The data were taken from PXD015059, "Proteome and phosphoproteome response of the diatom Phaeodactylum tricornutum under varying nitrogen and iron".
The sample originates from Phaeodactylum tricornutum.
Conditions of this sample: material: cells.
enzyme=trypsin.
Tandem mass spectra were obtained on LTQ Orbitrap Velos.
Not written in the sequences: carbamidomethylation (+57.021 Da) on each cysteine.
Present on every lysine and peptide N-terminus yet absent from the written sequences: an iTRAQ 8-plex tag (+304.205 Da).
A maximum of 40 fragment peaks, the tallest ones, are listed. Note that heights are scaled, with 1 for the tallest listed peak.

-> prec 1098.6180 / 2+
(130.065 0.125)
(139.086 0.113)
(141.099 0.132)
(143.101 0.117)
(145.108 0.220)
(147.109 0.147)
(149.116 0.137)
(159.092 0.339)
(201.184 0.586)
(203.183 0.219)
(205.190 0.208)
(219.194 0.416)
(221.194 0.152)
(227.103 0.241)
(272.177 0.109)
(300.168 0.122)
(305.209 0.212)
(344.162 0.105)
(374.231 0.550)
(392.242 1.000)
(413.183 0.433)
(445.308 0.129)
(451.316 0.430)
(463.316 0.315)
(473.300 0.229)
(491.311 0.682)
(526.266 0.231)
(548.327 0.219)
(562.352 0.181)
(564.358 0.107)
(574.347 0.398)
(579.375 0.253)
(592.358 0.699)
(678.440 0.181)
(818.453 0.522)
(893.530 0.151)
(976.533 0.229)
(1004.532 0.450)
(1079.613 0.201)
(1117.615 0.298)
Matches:
#1 SVTPEWIWSQVQK: 99%
Molecular formula: C88[13C]14H158N24[15N]2O27; Precursor error: +0.7 ppm; Share of listed intensity explained: 69%; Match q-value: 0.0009; Protein's organism: Phaeodactylum tricornutum; Precursor neutral mass: 2195.221 Da
Ions assigned: [(451.316, "y1"), (579.375, "y2"), (678.440, "y3"), (893.530, "y5"), (1079.613, "y6"), (392.242, "b1"), (491.311, "b2"), (592.358, "b3"), (818.453, "b5"), (1004.532, "b6"), (1117.615, "b7"), (562.352, "y2-NH3"), (473.300, "b2-H2O"), (574.347, "b3-H2O"), (463.316, "a2"), (564.358, "a3"), (976.533, "a6"), (227.103, "int PE"), (272.177, "int WI-CO"), (300.168, "int WI"), (413.183, "int PEW"), (526.266, "int PEWI"), (159.092, "imm(W)"), (305.209, "cleaved tag")]